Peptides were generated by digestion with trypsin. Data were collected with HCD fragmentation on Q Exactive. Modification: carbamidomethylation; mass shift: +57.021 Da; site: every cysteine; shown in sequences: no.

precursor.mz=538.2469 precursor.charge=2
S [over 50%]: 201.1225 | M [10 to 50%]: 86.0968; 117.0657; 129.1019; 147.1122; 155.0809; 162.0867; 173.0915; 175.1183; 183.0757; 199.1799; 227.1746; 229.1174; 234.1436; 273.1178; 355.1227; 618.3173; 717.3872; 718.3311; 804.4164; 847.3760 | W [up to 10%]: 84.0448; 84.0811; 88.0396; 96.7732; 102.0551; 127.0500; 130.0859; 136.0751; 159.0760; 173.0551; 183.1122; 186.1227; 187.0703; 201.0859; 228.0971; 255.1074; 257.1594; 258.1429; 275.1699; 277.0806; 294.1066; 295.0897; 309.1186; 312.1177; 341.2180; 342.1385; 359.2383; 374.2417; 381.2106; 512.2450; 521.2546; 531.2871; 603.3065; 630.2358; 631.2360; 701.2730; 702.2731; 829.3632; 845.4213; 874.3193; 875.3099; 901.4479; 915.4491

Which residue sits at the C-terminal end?
Lysine, i.e. K.

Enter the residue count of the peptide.
Peptide length = 9 residues.

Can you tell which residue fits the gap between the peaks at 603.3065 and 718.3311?
A difference of 115.0246 is observed; it matches aspartate (D), residue mass 115.0269.

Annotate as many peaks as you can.
147.11 is y1 +K, 275.17 is y2 +Q, 374.24 is y3 +V, 603.31 is y5 +ND, 718.33 is y6 +D, 847.38 is y7 +E, 229.12 is b2 +DL, 129.10 is y1-H2O, 130.09 is y1-NH3, 257.16 is y2-H2O, 258.14 is y2-NH3, 829.36 is y7-H2O, 88.04 is a1, 201.12 is a2, 84.04 is imm(E-H2O), 84.08 is imm(K-NH3), 86.10 is imm(L/I), 102.06 is imm(E)

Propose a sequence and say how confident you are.
DLEDNDVQK (0.99)

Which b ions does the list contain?
b2.

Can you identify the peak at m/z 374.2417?
m/z 374.2417 corresponds to y3, i.e. the last 3 residues (VQK), charge 1+.

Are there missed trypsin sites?
No missed cleavages.

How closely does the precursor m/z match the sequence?
Theory gives m/z 538.2487; the error is then -3.4 ppm.